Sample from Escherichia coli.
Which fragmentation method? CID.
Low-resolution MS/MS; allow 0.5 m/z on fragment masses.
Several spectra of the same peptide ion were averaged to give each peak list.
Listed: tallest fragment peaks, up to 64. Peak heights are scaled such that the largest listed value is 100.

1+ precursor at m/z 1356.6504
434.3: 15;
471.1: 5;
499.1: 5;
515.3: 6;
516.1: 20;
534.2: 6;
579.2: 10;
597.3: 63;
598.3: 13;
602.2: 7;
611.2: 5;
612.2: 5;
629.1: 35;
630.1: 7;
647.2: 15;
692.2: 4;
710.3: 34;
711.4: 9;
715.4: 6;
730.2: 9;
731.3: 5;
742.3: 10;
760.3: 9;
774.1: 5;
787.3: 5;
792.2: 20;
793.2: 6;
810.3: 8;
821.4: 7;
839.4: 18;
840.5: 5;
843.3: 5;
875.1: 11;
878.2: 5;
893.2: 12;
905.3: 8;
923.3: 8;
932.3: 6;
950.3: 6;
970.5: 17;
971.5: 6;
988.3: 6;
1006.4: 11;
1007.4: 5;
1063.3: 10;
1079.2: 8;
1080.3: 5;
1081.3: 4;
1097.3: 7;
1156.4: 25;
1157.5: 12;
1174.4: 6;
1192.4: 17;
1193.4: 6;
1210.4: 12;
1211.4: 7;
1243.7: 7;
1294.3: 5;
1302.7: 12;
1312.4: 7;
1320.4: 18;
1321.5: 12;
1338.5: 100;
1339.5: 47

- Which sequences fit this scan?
  ISWMEIYTGEK
Confidence in the match: 0.99

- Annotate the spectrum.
  434.3,y4+
597.3,y5+ +Y
710.3,y6+ +I
839.4,y7+ +E
970.5,y8+ +M
1156.4,y9+ +W
647.2,b5+
760.3,b6+ +I
1210.4,b10+
579.2,y5-H2O+
629.1,b5-H2O+
742.3,b6-H2O+
1006.4,b8-H2O+
1063.3,b9-H2O+
1192.4,b10-H2O+
1338.5,parent-H2O+
598.3,y5+ 13C
630.1,b5-H2O+ 13C
711.4,y6+ 13C
840.5,y7+ 13C
971.5,y8+ 13C
1007.4,b8-H2O+ 13C
1157.5,y9+ 13C
1193.4,b10-H2O+ 13C
1211.4,b10+ 13C

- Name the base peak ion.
  What appears at m/z 1338.5 is parent-H2O+, namely the whole peptide after loss of water.